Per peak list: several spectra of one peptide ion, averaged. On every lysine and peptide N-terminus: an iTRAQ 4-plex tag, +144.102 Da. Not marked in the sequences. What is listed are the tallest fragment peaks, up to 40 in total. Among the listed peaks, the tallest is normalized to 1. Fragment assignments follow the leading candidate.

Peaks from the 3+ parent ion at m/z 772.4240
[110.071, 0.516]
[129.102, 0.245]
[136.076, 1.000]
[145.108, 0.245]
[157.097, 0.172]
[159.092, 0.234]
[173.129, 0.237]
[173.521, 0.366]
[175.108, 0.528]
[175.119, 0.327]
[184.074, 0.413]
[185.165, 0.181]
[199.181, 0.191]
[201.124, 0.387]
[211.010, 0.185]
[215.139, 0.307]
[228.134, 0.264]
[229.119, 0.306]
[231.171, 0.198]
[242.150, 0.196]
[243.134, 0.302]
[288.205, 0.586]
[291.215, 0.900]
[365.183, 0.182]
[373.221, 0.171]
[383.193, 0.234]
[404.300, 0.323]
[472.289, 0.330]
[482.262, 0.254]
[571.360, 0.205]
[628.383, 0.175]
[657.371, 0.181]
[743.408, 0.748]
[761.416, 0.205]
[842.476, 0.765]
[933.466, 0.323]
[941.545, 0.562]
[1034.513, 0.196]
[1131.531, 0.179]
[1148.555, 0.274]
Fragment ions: 129.10 = VG-CO internal, 145.11 = whole tag, 157.10 = VG internal, 173.13 = SI-CO internal, 175.12 = y(1), 201.12 = SI internal, 228.13 = IN internal, 229.12 = DL internal, 288.21 = y(2), 373.22 = b(2), 472.29 = b(3), 571.36 = b(4), 628.38 = b(5), 743.41 = b(6), 761.42 = y(7), 842.48 = b(7), 933.47 = y(9), 941.55 = b(8), 1034.51 = y(10), 1131.53 = y(11)-NH3, 1148.56 = y(11)
Top candidate: EVVVGDVVLINTGDSISADLR
ID confidence: almost certain
Molecular formula: C97[13C]3H171N26[15N]O35
Cleavages seen: 13 of 20
Protein match: P-type sodium-transporting ATPase4 (ATP4, A0A143ZZK9)
Species: Plasmodium falciparum

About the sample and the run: organism=Plasmodium falciparum. Spectra were acquired by HCD fragmentation.